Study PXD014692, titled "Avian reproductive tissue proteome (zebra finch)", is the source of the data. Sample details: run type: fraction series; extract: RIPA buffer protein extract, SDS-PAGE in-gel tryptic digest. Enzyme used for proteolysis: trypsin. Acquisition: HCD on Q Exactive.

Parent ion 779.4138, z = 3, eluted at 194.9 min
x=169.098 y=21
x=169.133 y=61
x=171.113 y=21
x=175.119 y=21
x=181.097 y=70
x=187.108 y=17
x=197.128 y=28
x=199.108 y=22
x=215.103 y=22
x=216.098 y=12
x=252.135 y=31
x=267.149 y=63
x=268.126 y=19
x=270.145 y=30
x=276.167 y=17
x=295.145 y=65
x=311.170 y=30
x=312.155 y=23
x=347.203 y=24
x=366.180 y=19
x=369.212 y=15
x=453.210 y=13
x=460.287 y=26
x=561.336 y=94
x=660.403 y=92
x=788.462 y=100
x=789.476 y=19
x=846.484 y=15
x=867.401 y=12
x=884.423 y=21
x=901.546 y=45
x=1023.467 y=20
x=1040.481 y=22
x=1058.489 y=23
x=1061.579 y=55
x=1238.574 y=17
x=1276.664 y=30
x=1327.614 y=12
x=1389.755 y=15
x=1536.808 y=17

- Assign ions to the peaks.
  - 175.12: y1
- 276.17: y2
- 347.20: y3
- 460.29: y4
- 561.34: y5
- 660.40: y6
- 788.46: y7
- 901.55: y8
- 1061.58: y9
- 1276.66: y11
- 1389.76: y12
- 1536.81: y13
- 215.10: b2
- 312.16: b3
- 187.11: a2
- 169.13: int. PV-CO
- 197.13: int. PV
- 216.10: int. SQ
- 311.17: int. PVN

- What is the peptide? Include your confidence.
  {"VDPVNFKFLSQC(+57.02)LQVTLATR": 0.90}